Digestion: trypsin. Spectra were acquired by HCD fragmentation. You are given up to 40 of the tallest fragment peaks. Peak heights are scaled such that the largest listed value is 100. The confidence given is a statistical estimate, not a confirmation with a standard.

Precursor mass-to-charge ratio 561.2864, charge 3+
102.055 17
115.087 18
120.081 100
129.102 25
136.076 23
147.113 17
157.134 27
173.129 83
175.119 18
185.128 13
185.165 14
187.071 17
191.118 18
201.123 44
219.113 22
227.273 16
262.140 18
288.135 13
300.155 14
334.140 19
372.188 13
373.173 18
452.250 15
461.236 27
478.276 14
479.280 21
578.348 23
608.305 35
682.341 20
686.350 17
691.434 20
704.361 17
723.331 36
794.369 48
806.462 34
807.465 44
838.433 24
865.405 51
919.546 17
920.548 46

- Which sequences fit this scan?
  FASVLGEIAADFAQDK - almost certain

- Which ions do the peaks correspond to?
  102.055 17 immonium E
115.087 18 ?
120.081 100 immonium F
129.102 25 y1-18
136.076 23 ?
147.113 17 y1
157.134 27 internal IA-28
173.129 83 ?
175.119 18 ?
185.128 13 internal IA
185.165 14 ?
187.071 17 internal GE
191.118 18 a2
201.123 44 ?
219.113 22 b2
227.273 16 ?
262.140 18 y2
288.135 13 b3-18
300.155 14 internal LGE
334.140 19 internal ADF
372.188 13 y3-18
373.173 18 y3-17
452.250 15 ?
461.236 27 y4
478.276 14 ?
479.280 21 ?
578.348 23 ?
608.305 35 y5
682.341 20 ?
686.350 17 b7-18
691.434 20 ?
704.361 17 b7
723.331 36 y6
794.369 48 y7
806.462 34 ?
807.465 44 ?
838.433 24 ?
865.405 51 y8
919.546 17 ?
920.548 46 ?

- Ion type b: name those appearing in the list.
  b2 and b7.

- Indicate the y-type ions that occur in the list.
  y1, y2, y4, y5, y6, y7 and y8.